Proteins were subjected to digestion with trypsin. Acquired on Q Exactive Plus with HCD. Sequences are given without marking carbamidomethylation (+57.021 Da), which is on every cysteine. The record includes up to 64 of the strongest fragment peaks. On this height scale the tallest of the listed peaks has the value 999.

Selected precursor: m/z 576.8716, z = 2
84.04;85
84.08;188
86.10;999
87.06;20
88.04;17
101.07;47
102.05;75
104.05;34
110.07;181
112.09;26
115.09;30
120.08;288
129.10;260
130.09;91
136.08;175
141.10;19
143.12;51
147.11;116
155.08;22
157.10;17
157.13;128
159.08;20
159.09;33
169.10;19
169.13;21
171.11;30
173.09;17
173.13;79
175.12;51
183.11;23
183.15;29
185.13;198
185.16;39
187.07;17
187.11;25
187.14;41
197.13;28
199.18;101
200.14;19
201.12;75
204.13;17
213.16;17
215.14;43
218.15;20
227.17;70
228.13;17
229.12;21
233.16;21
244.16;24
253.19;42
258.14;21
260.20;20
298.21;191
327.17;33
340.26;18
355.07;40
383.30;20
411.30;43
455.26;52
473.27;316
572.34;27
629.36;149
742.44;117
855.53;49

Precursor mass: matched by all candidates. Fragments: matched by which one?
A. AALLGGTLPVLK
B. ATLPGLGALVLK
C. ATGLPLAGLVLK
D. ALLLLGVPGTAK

Chosen: D (ALLLLGVPGTAK). Matches (b and y ions) = 2 for A, 3 for B, 3 for C and 10 for D.

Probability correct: 99%
Fragment ions: 84.08 is imm. K-NH3; 86.10 is imm. L/I; 129.10 is y1-H2O; 130.09 is y1-NH3; 143.12 is int. LG-CO; 147.11 is y1; 155.08 is int. PG; 157.10 is int. GV; 157.13 is a2; 159.08 is int. GT; 169.13 is int. VP-CO; 171.11 is int. LG; 173.09 is int. TA; 185.13 is b2; 197.13 is int. VP; 199.18 is int. LL-CO; 200.14 is y2-H2O; 201.12 is y2-NH3; 218.15 is y2; 227.17 is int. LL; 298.21 is b3; 327.17 is int. PGTA; 340.26 is int. LLL; 383.30 is a4; 411.30 is b4; 455.26 is y5-H2O; 473.27 is y5; 572.34 is y6; 629.36 is y7; 742.44 is y8; 855.53 is y9